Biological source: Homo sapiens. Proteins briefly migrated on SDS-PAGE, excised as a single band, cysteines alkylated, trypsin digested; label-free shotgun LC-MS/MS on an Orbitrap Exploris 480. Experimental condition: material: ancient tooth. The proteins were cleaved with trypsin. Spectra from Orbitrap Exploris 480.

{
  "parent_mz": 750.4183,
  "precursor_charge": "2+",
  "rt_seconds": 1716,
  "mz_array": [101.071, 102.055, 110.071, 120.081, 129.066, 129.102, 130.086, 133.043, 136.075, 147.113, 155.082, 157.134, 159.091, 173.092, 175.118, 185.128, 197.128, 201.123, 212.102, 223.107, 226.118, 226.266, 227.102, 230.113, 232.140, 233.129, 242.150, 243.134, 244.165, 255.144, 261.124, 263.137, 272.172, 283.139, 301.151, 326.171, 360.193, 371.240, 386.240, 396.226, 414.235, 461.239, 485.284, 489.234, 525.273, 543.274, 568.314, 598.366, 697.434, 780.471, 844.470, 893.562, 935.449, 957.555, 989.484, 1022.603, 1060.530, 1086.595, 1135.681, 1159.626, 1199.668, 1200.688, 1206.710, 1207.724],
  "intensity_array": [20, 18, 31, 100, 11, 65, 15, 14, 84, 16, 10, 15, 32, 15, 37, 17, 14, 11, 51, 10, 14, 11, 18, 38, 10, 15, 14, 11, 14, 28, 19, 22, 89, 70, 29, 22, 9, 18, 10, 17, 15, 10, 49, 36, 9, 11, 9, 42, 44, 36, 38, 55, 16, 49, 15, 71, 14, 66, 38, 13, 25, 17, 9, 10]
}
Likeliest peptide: GATALELM[+15.9949]VLNVPR
Estimated confidence: firm
Theoretical neutral mass: 1498.8177 Da
Mass error: +2.9 ppm
Share of listed intensity explained: 58%
Protein match: Coagulation factor VII (F7, P08709)
Position in protein: 351-364
Labelled peaks:
m/z 175.118: y1+ +R
m/z 272.172: y2+ +P
m/z 371.240: y3+ +V
m/z 485.284: y4+ +N
m/z 598.366: y5+ +L
m/z 697.434: y6+ +V
m/z 844.470: y7+ +M[+15.9949]
m/z 957.555: y8+ +L
m/z 1086.595: y9+ +E
m/z 129.066: b2+ +GA
m/z 230.113: b3+ +T
m/z 301.151: b4+ +A
m/z 414.235: b5+ +L
m/z 543.274: b6+ +E
m/z 255.144: y2-NH3+
m/z 780.471: y7-CH4SO+
m/z 1022.603: y9-CH4SO+
m/z 1135.681: y10-CH4SO+
m/z 212.102: b3-H2O+
m/z 283.139: b4-H2O+
m/z 396.226: b5-H2O+
m/z 101.071: a2+
m/z 386.240: a5+
m/z 155.082: int AT-H2O
m/z 157.134: int AL-CO
m/z 173.092: int AT
m/z 185.128: int AL
m/z 197.128: int VP
m/z 243.134: int LE
m/z 360.193: int LM[+15.9949]V
m/z 489.234: int ELM[+15.9949]V
m/z 102.055: imm E